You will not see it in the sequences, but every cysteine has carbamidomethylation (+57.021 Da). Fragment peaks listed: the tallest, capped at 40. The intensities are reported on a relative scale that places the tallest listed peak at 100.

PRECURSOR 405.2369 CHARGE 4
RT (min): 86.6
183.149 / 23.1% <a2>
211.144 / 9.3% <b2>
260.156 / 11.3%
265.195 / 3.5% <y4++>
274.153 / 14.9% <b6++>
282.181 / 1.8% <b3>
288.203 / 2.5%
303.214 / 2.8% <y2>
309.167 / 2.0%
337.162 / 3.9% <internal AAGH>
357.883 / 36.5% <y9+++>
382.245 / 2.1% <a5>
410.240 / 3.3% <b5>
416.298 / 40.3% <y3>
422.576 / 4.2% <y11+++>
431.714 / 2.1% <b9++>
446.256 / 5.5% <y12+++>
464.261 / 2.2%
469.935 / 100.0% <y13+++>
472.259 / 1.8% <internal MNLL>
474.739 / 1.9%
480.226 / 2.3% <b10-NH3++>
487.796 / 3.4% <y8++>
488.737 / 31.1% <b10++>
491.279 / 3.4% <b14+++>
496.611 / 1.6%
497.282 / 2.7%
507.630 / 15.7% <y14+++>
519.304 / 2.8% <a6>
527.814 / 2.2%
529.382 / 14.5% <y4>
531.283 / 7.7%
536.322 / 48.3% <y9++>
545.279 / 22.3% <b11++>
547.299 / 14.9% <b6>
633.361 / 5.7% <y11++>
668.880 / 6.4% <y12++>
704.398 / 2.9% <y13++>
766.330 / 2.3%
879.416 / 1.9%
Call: PIAAGHPSMNLLLRK, probability 0.99
Modified residues: none
Error: +0.0 ppm
Share of listed intensity explained: 92%
Cleavages seen: 13 of 14
Order not fixed by the main ion series: S8-M9

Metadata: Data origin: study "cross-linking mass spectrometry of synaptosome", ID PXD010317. Species sampled: Mus musculus. Conditions of this sample: run type: fraction series; strain: C57BL/6; material: hippocampus; extract: synaptosome fraction; treatment: DSSO cross-linking; fraction: SCX fraction 19. The peptides come from proteins digested with trypsin. MS2 spectra: CID, acquired on LTQ Orbitrap Elite.